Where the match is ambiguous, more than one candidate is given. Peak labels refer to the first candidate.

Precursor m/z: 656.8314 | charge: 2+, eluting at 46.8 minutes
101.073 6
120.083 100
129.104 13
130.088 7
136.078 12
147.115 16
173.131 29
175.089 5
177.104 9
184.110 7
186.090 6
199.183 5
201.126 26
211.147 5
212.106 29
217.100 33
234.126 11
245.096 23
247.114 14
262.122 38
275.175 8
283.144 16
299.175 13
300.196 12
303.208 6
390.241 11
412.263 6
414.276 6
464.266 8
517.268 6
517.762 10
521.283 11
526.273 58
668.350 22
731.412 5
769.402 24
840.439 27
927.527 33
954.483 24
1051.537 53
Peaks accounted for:
* 147.115 = y1 +K
* 303.208 = y3 +GV
* 390.241 = y4 +S
* 521.283 = y5 +M
* 668.350 = y6 +F
* 769.402 = y7 +T
* 840.439 = y8 +A
* 954.483 = y9 +N
* 1051.537 = y10 +P
* 526.273 = y10^2
* 262.122 = b2 +FN
* 129.104 = y1-H2O
* 130.088 = y1-NH3
* 517.268 = y10-H2O^2
* 517.762 = y10-NH3^2
* 245.096 = b2-NH3
* 234.126 = a2
* 184.110 = int NP-CO
* 186.090 = int NA
* 212.106 = int NP
* 283.144 = int PNA
* 120.083 = Imm-F
Sequences that fit:
  FNPNATFMSGVK	secure, 99%
Formula: C59H89N15O17S
Monoisotopic mass: 1311.6282 Da
Precursor error: +15.3 ppm
Matched intensity: 69%
Backbone bonds with an ion: 9 of 11
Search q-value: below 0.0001

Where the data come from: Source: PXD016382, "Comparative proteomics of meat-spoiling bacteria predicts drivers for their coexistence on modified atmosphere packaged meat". The sample: material: bacterial cells; medium: meat simulation medium; time: exponential growth phase. Enzyme used for proteolysis: trypsin. MS instrument: Q Exactive HF-X | fragmentation: HCD.